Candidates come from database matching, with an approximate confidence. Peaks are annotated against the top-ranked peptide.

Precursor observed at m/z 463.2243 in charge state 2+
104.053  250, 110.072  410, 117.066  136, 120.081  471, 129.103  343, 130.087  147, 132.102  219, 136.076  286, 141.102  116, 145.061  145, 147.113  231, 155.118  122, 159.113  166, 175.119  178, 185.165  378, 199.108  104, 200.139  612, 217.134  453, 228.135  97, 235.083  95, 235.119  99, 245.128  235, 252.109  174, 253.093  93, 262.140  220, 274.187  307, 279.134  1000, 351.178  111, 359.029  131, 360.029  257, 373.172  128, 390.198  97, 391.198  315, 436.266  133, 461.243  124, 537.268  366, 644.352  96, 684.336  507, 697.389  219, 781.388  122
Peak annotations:
- y1 +K, 147.113
- y2 +D, 262.140
- y3 +Q, 390.198
- y4 +F, 537.268
- y5 +F, 684.336
- y6 +P, 781.388
- y6++, 391.198
- b2 +GS, 145.061
- y1-H2O, 129.103
- y1-NH3, 130.087
- y3-NH3, 373.172
- a2, 117.066
- imm. F, 120.081
Possible peptides: {"GSPFFQDK": "99%"}
Mods: none | Calculated mass: 924.4341 Da | Mass error: -0.1 ppm | Matched intensity: 33% | Backbone bonds with an ion: 6 of 7

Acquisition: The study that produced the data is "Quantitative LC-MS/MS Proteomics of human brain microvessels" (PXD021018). Species sampled: Homo sapiens. Conditions of this sample: material: brain microvessels; extract: tryptic peptides (FASP). The sample was digested using trypsin. Fragmentation: HCD; instrument: Q Exactive HF.